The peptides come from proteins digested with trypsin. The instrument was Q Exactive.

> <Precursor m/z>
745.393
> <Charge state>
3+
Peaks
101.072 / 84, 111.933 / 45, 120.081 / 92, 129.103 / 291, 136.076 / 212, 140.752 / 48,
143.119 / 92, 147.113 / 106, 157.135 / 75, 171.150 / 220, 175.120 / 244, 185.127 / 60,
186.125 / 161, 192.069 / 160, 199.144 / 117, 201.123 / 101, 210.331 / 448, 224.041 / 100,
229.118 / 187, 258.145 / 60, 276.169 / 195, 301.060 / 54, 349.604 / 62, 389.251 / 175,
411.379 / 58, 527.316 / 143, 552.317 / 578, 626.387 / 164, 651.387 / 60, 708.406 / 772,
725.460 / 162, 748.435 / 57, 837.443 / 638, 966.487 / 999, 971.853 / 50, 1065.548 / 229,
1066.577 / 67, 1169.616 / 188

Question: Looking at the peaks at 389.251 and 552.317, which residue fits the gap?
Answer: The gap is 163.066, which matches tyrosine (Y), residue mass 163.063.

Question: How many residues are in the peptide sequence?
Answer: 22 amino acid residues.

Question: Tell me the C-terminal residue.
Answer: R (arginine).

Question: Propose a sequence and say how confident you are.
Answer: GKELVVVGGGDSAVEEGVYLTR
Estimated probability: 0.99

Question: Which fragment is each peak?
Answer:
136.076 → imm(Y)
171.150 → internal VV-CO
175.120 → y1+
186.125 → b2+
199.144 → internal VV
201.123 → internal VE-CO
229.118 → internal VE
258.145 → internal KE
276.169 → y2+
389.251 → y3+
527.316 → b5+
552.317 → y4+
626.387 → b6+
651.387 → y5+
708.406 → y6+
725.460 → b7+
837.443 → y7+
966.487 → y8+
1065.548 → y9+
1169.616 → b13+